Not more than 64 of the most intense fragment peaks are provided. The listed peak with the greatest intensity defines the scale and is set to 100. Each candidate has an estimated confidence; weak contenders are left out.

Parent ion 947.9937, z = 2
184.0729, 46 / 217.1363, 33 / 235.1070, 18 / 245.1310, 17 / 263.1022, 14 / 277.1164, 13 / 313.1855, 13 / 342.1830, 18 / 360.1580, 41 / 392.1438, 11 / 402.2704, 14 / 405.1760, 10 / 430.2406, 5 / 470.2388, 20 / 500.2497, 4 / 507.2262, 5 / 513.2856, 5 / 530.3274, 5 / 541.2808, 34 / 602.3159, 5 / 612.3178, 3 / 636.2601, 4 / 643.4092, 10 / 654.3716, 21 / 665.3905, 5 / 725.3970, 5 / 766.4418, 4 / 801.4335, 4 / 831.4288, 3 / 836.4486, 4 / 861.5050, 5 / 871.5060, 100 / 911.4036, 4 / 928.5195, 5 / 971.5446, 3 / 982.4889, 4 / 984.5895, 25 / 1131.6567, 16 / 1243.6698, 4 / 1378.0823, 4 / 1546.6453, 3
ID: MLDFEQFLPMLQAIAK, 99%
Chemical formula: C88H139N19O23S2; Monoisotopic mass: 1893.9733 Da; Precursor error: -0.2 ppm; Matched intensity: 74%; Cleavages seen: 9 of 15; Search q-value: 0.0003
Identified fragments:
a2	217.1363
internal-DF-CO	235.1070
b2	245.1310
internal-DF	263.1022
internal-FE	277.1164
internal-LQA	313.1855
internal-LPM	342.1830
b3	360.1580
internal-DFE	392.1438
y4	402.2704
internal-FEQ	405.1760
internal-PMLQ	470.2388
b4	507.2262
y5	530.3274
internal-PMLQA	541.2808
y6	643.4092
y8	871.5060
b7	911.4036
y9	984.5895
y10	1131.6567

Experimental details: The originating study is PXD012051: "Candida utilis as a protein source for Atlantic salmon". This one is from Salmo salar. The sample: material: blood plasma. Enzyme: trypsin. For these measurements the instrument was Q Exactive.